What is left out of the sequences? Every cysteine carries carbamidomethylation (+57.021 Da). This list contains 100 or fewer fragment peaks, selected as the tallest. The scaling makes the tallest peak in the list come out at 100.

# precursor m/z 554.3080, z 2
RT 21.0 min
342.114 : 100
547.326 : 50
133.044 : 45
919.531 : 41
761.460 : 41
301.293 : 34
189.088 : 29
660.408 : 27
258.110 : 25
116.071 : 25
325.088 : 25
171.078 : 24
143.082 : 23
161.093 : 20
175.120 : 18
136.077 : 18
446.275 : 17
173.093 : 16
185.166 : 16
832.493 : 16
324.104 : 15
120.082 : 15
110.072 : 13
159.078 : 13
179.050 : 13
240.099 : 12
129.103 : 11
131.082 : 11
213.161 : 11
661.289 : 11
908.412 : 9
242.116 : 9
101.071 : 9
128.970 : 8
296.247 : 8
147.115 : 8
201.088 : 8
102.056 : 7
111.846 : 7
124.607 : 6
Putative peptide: STSATLTGLTR, 0.99
Molecular formula: C45H82N14O18
Calculated mass: 1106.5932 Da
Precursor error: +7.5 ppm
Share of listed intensity explained: 38%
Cleavages seen: 7 of 10
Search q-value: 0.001
Species: Homo sapiens
Peptide ends: one end was not made by the enzyme
Marked peaks: 175.12 = y1; 446.28 = y4; 547.33 = y5; 660.41 = y6; 761.46 = y7; 832.49 = y8; 919.53 = y9; 189.09 = b2; 171.08 = b2-H2O; 258.11 = b3-H2O; 161.09 = a2

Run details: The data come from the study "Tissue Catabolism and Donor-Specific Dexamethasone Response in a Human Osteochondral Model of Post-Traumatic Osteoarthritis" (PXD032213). This one is from Homo sapiens. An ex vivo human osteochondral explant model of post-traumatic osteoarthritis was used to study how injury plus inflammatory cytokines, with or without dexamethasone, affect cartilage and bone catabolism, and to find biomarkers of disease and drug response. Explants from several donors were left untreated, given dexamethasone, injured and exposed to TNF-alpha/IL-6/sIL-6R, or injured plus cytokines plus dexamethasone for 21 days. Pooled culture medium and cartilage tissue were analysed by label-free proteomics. Sample conditions: material: explant culture medium; clinical group: normal (Collins grade 0-1); treatment: no treatment; time: pooled medium days 3-21; medium: low-glucose phenol red-free DMEM. The peptides result from digestion with trypsin. Setup: Q Exactive HF-X, HCD.